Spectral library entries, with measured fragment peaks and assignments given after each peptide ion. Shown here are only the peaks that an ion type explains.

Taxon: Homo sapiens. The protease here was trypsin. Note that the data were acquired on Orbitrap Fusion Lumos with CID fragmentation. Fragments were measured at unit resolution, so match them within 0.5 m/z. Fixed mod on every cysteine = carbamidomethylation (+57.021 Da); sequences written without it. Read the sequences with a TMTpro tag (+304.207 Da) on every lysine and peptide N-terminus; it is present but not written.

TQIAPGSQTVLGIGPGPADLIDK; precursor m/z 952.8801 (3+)
(451.42,18) (y1)
(566.38,28) (y2)
(615.43,83) (y9 2+)
(643.95,75) (y10 2+)
(647.46,27) (b3)
(679.49,22) (y3)
(718.55,93) (b4)
(719.58,50) (b4 13C)
(728.97,23) (y12 2+)
(814.47,18) (b14 2+)
(1075.67,25) (y7)
(1229.77,100) (y9)
(1230.77,85) (y9 13C)
(1286.80,94) (y10)
(1457.90,17) (b12)
(1570.93,43) (b13)
(1571.94,49) (b13 13C)
(1627.99,25) (b14)
Conf.: 0.99

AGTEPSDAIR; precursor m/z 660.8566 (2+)
(359.26,100) (y3)
(376.25,22) (b1)
(534.38,18) (b3)
(635.32,17) (a4)
(645.45,12) (b4-H2O)
(651.90,48) (prec-H2O 2+)
(945.53,38) (y9)
(962.48,95) (b7)
(963.44,15) (b7 13C)
(1033.55,21) (b8)
(1146.62,24) (b9)
Conf.: 0.99